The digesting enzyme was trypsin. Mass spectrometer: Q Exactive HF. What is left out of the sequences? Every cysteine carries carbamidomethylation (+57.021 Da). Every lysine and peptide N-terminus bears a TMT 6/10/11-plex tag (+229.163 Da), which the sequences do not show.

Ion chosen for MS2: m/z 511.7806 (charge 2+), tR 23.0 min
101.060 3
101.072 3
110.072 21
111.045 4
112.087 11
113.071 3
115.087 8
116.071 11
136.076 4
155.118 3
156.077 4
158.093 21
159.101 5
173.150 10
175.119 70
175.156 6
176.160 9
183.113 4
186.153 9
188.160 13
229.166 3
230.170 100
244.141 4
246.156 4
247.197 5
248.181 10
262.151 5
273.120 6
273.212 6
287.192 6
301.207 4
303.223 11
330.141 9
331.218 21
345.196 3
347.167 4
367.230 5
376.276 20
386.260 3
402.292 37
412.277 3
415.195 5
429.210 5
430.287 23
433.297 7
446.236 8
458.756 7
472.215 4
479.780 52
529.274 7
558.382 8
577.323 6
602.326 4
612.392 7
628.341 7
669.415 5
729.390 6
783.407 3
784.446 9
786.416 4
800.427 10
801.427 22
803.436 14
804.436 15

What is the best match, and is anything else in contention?
1. TVM[Oxidation]VGDR: almost certain, 98%

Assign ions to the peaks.
230.170: intact tag | 175.119: y1 | 479.780: precursor-CH4SO++ | 402.292: a2 | 430.287: b2 | 331.218: b1 | 158.093: y1-NH3 | 303.223: a1 | 112.087: imm(R-NH3) | 330.141: y3-NH3 | 784.446: b6-CH4SO | 446.236: y4 | 529.274: y5-CH4SO | 628.341: y6-CH4SO | 612.392: b4-CH4SO | 273.120: y2-NH3 | 577.323: b3 | 429.210: y4-NH3 | 669.415: b5-CH4SO | 347.167: y3 | 412.277: b2-H2O